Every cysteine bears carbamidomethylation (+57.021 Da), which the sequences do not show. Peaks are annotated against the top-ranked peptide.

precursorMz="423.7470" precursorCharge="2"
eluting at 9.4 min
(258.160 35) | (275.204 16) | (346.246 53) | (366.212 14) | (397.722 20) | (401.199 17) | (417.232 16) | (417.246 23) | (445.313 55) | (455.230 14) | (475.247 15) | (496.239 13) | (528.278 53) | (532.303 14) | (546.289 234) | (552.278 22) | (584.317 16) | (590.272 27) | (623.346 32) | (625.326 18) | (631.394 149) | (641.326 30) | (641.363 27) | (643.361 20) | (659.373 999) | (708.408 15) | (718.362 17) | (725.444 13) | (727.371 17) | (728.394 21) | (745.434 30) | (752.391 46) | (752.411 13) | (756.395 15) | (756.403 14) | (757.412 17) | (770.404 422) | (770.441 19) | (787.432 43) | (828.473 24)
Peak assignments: y(2) 275.204; y(3) 346.246; y(4) 445.313; y(5) 631.394; y(6) 745.434
Interpretation: TNWVAKK [very likely, 90%]
Elemental formula: C39H63N11O10; Monoisotopic mass: 845.4759 Da; Precursor mass error: +4.1 ppm; Intensity explained: 11%; Backbone bonds with an ion: 5 of 6; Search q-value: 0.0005; Organism: Brucella abortus

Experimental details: Sample source (organism): Brucella abortus. Experimental condition: material: cell lysate; extract: Strep-tag affinity pull-down of MpcA (MagStrep XT beads). Digest: trypsin. MS/MS acquired on timsTOF Pro.